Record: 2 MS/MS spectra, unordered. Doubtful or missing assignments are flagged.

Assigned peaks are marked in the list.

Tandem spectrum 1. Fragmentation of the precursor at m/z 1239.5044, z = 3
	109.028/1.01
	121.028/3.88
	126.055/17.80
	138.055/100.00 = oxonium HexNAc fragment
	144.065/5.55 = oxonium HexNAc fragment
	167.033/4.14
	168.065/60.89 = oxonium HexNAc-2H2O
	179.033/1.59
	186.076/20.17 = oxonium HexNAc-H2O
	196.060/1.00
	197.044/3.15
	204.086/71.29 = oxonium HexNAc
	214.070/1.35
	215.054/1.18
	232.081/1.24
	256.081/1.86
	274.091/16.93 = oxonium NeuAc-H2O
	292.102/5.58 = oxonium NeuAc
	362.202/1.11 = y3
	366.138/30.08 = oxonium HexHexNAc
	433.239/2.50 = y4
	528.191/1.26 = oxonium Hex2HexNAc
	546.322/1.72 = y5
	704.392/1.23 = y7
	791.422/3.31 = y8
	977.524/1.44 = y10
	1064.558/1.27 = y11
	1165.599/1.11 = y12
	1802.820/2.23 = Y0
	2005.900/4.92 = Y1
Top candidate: DFN[+1913.6770]C[+57.0215]TTSSVSSALANTK (90%)
Calculated mass: 3715.4923 Da | Mass error: -0.2 ppm

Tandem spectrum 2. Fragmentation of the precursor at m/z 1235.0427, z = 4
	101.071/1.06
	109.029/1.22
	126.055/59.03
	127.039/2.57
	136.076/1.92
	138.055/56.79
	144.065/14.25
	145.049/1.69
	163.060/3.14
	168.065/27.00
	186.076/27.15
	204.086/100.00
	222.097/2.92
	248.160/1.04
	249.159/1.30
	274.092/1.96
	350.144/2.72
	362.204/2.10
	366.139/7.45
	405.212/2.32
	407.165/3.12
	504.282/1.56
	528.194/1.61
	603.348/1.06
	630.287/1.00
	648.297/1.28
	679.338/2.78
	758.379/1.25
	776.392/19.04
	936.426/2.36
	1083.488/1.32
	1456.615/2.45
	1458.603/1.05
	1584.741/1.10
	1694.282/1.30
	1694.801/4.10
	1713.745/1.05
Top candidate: unidentified

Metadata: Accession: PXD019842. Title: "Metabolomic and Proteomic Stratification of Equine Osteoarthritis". The sample is from Equus caballus. The proteins were cleaved with trypsin. The instrument in this experiment was Q Exactive.